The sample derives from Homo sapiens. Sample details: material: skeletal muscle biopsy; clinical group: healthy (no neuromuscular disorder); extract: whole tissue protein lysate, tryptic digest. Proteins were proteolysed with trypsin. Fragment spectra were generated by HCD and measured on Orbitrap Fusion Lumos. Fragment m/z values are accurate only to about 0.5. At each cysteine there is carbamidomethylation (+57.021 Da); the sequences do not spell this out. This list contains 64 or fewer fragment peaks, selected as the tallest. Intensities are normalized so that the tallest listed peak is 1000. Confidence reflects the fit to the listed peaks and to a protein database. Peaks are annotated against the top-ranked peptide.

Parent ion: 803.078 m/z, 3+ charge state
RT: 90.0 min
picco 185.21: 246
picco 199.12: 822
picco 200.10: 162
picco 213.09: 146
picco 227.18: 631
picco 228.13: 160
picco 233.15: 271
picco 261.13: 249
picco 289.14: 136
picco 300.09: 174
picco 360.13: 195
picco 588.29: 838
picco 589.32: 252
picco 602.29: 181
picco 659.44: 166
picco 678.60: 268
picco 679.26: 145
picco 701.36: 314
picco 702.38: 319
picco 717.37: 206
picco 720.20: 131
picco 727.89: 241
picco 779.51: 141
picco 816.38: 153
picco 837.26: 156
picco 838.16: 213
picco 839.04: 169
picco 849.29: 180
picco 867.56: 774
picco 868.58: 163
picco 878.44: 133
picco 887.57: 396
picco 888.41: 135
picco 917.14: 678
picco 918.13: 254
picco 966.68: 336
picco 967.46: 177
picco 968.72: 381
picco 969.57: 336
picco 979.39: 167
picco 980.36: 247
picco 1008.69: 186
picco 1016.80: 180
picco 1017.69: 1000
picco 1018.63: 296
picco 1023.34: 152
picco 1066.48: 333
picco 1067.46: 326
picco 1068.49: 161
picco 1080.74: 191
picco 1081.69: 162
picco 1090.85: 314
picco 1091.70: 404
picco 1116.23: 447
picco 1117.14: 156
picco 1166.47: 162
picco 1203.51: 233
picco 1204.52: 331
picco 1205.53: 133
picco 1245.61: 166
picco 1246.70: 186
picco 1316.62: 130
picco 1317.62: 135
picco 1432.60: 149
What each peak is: -
Call: unidentified
Precursor neutral mass: 2406.212 Da